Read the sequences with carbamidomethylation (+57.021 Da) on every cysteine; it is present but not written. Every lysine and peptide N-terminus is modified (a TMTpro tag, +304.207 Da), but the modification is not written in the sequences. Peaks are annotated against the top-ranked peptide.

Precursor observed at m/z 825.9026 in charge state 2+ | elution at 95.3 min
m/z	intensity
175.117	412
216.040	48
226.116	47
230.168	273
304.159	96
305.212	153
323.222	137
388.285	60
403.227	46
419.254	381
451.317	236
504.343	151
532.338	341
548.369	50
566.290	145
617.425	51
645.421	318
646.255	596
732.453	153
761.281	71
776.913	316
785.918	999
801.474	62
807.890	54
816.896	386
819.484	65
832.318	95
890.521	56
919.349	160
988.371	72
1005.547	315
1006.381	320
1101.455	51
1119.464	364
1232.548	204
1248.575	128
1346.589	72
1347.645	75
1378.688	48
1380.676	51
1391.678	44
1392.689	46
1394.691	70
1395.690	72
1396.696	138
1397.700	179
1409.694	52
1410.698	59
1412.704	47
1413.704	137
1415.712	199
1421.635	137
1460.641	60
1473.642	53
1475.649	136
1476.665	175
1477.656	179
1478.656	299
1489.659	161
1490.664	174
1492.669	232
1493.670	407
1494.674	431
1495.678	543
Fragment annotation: 175.12 -> y1; 304.16 -> y2; 403.23 -> y3; 646.26 -> y4; 761.28 -> y5; 832.32 -> y6; 919.35 -> y7; 1006.38 -> y8; 1119.46 -> y9; 1232.55 -> y10; 419.25 -> b1; 532.34 -> b2; 645.42 -> b3; 732.45 -> b4; 819.48 -> b5; 890.52 -> b6; 1005.55 -> b7; 1248.58 -> b8; 1347.65 -> b9; 988.37 -> y8-H2O; 1101.46 -> y9-H2O; 801.47 -> b5-H2O; 504.34 -> a2; 617.43 -> a3; 776.91 -> parent-H3PO4²⁺; 816.90 -> parent-H2O²⁺; 216.04 -> Imm-Y(ph); 305.21 -> tag ion
ID: NILSSADY(ph)VER [near certain]
Mods: phosphorylation on Y8; Calculated monoisotopic mass: 1649.7987 Da; Matched intensity: 47%; Bonds covered: 10 of 10; Neutral mass: 1649.791 Da

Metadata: Sample conditions: fraction: 6. The proteins were cleaved with trypsin. Tandem mass spectra were obtained by HCD.